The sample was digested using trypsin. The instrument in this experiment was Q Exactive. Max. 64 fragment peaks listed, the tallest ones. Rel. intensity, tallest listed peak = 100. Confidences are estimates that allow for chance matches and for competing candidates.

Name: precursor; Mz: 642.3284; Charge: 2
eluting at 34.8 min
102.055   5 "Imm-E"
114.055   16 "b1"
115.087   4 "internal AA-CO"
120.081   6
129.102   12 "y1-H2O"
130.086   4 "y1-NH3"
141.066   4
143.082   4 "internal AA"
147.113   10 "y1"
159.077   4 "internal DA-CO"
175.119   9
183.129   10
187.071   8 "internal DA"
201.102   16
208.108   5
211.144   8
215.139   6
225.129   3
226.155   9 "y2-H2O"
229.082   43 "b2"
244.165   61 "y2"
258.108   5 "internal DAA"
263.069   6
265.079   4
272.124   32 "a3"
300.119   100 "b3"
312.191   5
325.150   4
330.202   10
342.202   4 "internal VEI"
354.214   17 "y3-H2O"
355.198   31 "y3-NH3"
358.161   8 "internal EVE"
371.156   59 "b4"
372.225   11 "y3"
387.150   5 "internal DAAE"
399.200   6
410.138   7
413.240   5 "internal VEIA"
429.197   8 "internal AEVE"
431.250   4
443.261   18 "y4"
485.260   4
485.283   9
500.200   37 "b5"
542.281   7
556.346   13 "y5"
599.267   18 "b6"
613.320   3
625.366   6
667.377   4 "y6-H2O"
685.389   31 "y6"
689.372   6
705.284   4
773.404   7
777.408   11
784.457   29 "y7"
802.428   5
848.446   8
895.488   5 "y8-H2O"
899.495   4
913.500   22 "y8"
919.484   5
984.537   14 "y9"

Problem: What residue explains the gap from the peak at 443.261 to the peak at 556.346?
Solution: Observed 113.085, residue mass 113.084, matched to leucine or isoleucine (L/I).

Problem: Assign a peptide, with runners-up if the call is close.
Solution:
  [+42.0106]-ADAAEVEIAQPK	near certain

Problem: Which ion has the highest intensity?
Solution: The peak at m/z 300.119 is the ion b3, which here means the first 3 residues (ADA), charge 1+.

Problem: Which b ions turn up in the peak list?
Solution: b1, b2, b3, b4, b5 and b6.